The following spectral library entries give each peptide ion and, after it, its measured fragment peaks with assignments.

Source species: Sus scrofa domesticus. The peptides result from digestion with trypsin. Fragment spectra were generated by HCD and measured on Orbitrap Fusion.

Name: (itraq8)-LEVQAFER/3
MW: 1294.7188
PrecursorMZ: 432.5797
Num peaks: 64
110.071 15
136.076 9
139.087 16
141.093 23
143.101 22
145.099 11
145.110 7
147.110 20
149.117 12
152.605 6
153.107 100
154.098 7
155.081 11
157.096 8
158.080 8
158.094 12 y(1)-NH3
159.104 12
160.088 10
161.111 8
163.111 7
173.129 7
175.119 69 y(1)
182.092 9
183.113 19
191.118 14
200.103 7
201.124 7
201.180 19
203.184 25
205.190 14
211.107 8
219.112 8
219.191 11
221.195 15
223.201 10
226.119 8 y(3)^2
228.135 10
245.132 10
249.123 12
253.080 15
269.125 17
273.128 8
277.119 12
287.135 13 y(2)-NH3
304.163 17 y(2)
304.224 17
305.207 31
316.662 7 y(5)-H2O^2
344.167 9
376.243 6
390.299 15 a(1)
404.275 8
416.196 9
418.292 80
434.198 7
451.230 27 y(3)
451.313 23
519.341 18 a(2)
522.268 42 y(4)
547.335 70 b(2)
632.315 8 y(5)-H2O
633.299 22 y(5)-NH3
650.326 23 y(5)
749.396 6 y(6)
Estimated confidence: high, 99%

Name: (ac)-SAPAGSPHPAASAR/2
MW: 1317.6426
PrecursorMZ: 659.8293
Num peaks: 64
110.072 21 immonium H
139.087 13
141.094 24
141.103 19
143.102 24
145.100 10
145.110 14
147.111 25
157.098 17
159.105 15
169.099 21
173.452 12
173.471 25
175.120 16 y(1)
201.181 55
203.184 66
205.190 33
207.125 18
219.193 35
221.194 43
223.203 21
226.121 19 int. PAG
235.121 24
274.196 11
285.159 11
295.143 10
305.211 22
313.153 21 int. PAGS
355.191 11 y(7)^2
434.249 41
451.317 26
508.339 37
547.263 10 int. PAGSPH
555.295 16 y(6)-NH3
559.796 13 y(12)^2
560.289 14
562.305 36
572.315 100 y(6)
621.422 24
630.415 10
637.413 39
671.382 15
681.365 13
699.372 31
709.382 13 y(7)
758.476 15
784.468 10
806.428 68 y(8)
812.456 22
837.495 21
869.502 19
886.524 14
893.467 10 y(9)
950.476 32 y(10)
951.492 18
997.580 13
1015.581 65
1021.523 23 y(11)
1022.533 24 y(11)+i
1099.586 11
1118.583 16 y(12)
1119.575 18
1155.666 22
1173.670 15
Estimated confidence: high, 99%